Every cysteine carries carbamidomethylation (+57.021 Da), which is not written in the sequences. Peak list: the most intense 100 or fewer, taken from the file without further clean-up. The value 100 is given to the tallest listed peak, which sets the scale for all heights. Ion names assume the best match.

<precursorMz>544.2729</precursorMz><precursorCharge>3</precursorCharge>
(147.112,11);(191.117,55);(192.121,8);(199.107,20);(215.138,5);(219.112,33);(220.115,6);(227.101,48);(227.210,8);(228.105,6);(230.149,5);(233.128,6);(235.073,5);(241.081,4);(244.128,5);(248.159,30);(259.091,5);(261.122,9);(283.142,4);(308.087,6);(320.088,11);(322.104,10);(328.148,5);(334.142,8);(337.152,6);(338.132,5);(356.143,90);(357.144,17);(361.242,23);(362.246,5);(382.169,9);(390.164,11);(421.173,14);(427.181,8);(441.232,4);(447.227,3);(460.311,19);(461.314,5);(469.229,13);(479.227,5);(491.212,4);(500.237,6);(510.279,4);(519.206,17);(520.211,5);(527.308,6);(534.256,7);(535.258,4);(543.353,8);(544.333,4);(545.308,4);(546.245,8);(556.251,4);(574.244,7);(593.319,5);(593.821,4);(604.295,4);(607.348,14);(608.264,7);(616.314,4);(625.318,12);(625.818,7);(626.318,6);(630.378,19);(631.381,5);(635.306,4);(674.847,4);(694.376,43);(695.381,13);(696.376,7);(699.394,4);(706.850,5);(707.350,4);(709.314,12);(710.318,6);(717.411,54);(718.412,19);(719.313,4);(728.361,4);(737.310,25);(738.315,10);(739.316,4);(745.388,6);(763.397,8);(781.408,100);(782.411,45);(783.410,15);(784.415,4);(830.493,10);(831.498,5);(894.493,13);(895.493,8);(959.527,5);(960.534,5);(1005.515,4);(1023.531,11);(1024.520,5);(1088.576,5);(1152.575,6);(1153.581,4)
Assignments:
y1: 147.112
y2: 248.159
y3: 361.242
y4: 460.311
y5: 607.348
y6: 694.376
y7: 781.408
y8: 894.493
y9: 1023.531
y10: 1152.575
y11²⁺: 625.318
b4: 479.227
b5: 608.264
b6: 737.310
y2-H2O: 230.149
y5-CH4SO: 543.353
y6-CH4SO: 630.378
y7-CH4SO: 717.411
y7-H2O: 763.397
y8-CH4SO: 830.493
y9-CH4SO: 959.527
y9-H2O: 1005.515
y10-CH4SO: 1088.576
y11-CH4SO²⁺: 593.319
y11-H2O²⁺: 616.314
a6: 709.314
int. SSM(ox): 322.104
int. SM(ox)V: 334.142
int. PEE-H2O: 338.132
int. PEE: 356.143
int. SSM(ox)V: 421.173
int. SM(ox)VL: 447.227
int. PEEI: 469.229
int. PEEIS: 556.251
int. PEE iso1: 357.144
y3 iso1: 362.246
y4 iso1: 461.314
y11-CH4SO²⁺ iso1: 593.821
y11²⁺ iso1: 625.818
y11²⁺ iso2: 626.318
y6-CH4SO iso1: 631.381
y6 iso1: 695.381
y6 iso2: 696.376
a6 iso1: 710.318
y7-CH4SO iso1: 718.412
b6 iso1: 738.315
b6 iso2: 739.316
y7 iso1: 782.411
y7 iso2: 783.410
y7 iso3: 784.415
y8-CH4SO iso1: 831.498
y8 iso1: 895.493
y9-CH4SO iso1: 960.534
y9 iso1: 1024.520
y10 iso1: 1153.581
Match: SFFPEEISSM(ox)VLTK
P(correct): 99%
Modified residues: oxidation on M10
Formula: C74H115N15O24S
Monoisotopic mass: 1629.7960 Da
Mass error: +0.5 ppm
Intensity explained: 67%
Order taken from the database: S1-F3

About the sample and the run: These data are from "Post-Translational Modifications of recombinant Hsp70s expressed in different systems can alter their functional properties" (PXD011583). The instrument used was Q Exactive.